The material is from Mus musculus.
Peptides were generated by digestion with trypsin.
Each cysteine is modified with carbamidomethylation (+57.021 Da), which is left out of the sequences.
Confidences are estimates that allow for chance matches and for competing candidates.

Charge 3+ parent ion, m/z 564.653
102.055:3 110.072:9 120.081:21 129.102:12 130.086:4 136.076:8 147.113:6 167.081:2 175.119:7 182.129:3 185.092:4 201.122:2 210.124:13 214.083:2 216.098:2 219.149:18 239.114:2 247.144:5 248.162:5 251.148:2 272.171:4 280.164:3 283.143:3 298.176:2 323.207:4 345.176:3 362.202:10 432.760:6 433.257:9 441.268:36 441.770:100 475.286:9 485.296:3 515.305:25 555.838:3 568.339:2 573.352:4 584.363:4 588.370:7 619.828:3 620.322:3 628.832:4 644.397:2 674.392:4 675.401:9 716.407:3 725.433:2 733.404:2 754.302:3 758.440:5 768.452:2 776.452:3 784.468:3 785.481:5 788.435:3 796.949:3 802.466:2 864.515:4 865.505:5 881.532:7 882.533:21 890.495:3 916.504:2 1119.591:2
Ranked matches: unassigned